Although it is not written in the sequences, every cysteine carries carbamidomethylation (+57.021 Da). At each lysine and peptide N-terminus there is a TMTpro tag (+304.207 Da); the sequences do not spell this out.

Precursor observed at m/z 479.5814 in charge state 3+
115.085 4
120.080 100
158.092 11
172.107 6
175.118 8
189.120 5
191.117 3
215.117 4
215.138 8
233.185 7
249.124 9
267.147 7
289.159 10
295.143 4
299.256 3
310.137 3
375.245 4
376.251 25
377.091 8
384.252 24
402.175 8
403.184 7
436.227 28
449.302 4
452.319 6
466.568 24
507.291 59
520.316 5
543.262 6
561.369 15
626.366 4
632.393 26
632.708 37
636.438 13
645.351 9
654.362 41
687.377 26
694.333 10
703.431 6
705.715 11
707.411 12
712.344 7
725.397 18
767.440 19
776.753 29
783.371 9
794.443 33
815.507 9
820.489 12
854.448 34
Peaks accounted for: 120.08 = immonium F | 158.09 = y1-NH3 | 175.12 = y1 | 215.12 = y2-NH3 | 267.15 = internal FF-CO | 289.16 = y3 | 295.14 = internal FF | 376.25 = b1 | 436.23 = y4 | 507.29 = b2 | 626.37 = a3 | 654.36 = b3 | 694.33 = y6-H2O | 712.34 = y6 | 725.40 = b4 | 783.37 = y7 | 854.45 = b5
Match: AMFAEFFGGR 0.99
Modifications: only the fixed ones
Molecular formula: C61[13C]7H98N14[15N]2O16S
Theoretical neutral mass: 1435.7243 Da
Precursor mass error: -1.3 ppm
Cleavages seen: 8 of 9
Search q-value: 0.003
Protein match: DnaJ homolog subfamily B member 1 (DNAJB1, P25685)
Protein's organism: Homo sapiens
Cleavage: one end was not made by the enzyme

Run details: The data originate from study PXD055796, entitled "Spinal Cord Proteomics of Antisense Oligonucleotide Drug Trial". Sample organism: Homo sapiens. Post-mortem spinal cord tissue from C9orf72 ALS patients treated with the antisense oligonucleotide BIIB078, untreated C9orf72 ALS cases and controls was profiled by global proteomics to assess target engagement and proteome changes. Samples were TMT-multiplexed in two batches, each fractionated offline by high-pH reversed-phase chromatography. Sample conditions: run type: fraction series; material: spinal cord tissue; extract: high-pH reversed-phase peptide fraction; fraction: 28. Protease for the digest: trypsin. MS2 spectra: HCD, acquired on Orbitrap Astral.